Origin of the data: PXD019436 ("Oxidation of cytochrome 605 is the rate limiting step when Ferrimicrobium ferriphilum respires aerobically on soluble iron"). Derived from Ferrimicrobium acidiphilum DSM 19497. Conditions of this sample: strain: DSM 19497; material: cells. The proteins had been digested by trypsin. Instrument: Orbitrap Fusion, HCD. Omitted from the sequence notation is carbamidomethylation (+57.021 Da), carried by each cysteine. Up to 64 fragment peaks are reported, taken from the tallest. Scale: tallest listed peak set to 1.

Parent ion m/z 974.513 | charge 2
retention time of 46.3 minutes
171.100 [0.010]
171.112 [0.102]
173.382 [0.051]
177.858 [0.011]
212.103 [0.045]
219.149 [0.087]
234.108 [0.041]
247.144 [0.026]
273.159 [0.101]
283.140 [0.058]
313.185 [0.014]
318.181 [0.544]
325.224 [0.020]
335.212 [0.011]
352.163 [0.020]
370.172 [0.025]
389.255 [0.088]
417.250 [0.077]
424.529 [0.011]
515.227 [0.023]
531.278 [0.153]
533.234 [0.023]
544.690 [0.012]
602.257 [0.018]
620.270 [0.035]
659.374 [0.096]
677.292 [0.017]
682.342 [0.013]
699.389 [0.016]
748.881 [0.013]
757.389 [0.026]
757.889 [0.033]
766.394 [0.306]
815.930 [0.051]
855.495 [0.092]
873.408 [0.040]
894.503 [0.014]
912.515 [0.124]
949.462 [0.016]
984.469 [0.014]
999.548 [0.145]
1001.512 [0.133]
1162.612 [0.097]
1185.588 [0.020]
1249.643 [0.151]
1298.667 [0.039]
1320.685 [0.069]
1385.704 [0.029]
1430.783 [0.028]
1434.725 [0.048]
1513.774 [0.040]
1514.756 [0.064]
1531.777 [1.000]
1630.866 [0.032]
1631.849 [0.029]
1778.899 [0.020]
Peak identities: y2 at 234.108, y5 at 531.278, y6 at 659.374, y8 at 855.495, y9 at 912.515, y10 at 999.548, y11 at 1162.612, y12 at 1249.643, y13 at 1320.685, y14 at 1434.725, y15 at 1531.777, y15++ at 766.394, y16++ at 815.930, b2 at 171.112, b3 at 318.181, b4 at 417.250, b7 at 699.389, y9-H2O at 894.503, y15-H2O at 1513.774, y15-NH3 at 1514.756, y15-H2O++ at 757.389, a4 at 389.255, int(PN) at 212.103, int(VF-CO) at 219.149, int(VF) at 247.144, int(PNA) at 283.140, int(KPS) at 313.185, int(PVK) at 325.224, int(PNAS) at 370.172, int(PNASY) at 533.234, int(PNASYS) at 620.270, y15-H2O++ isotope at 757.889
Rank 1: AVFVPNASYSGPVKPSLSQ
Estimated probability: 99%
Other candidates: none close
PTMs: none; Molecular formula: C89H138N22O27; Share of listed intensity explained: 84%; Bonds covered: 13 of 18; Protein: Periplasmic oligopeptide-binding protein (oppA, A0A0D8FXN5); Protein positions: 278-296; Measured neutral mass: 1947.011 Da; Specificity: one end was not made by the enzyme; Order not shown by the fragments: A1-V2, P12-V13, P15-L17, S18-Q19